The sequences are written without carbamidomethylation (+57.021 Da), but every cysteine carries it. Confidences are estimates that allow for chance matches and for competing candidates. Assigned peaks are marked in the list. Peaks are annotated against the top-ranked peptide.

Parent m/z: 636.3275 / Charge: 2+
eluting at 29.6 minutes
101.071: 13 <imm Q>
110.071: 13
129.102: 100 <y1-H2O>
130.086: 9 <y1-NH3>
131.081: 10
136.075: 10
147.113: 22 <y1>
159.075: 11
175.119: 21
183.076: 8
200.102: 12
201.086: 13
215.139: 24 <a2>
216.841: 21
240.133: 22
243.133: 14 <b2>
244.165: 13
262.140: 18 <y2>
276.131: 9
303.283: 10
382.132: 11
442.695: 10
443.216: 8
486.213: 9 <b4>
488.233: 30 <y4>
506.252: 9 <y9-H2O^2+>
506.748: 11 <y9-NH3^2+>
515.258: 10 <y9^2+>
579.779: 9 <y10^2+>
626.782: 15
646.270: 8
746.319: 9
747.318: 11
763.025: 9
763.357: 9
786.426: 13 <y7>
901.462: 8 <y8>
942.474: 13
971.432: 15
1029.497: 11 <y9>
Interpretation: IEQDGIKPEDK
Probability: 99%
Modified residues: none; Formula: C54H90N14O21; Calculated monoisotopic mass: 1270.6405 Da; Precursor mass error: -0.0 ppm; Backbone bonds with an ion: 7 of 10; From protein: Neuromodulin (GAP43, P17677); Taxon: Homo sapiens; Precursor neutral mass: 1270.640 Da; Order not fixed by the main ion series: G5-K7, P8-E9

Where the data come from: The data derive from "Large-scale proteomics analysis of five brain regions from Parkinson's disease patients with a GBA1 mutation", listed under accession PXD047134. The biological material was derived from Homo sapiens. The sample: material: brain tissue; clinical group: idiopathic Parkinson's disease. Digestion: trypsin. Acquired on Q Exactive HF with HCD.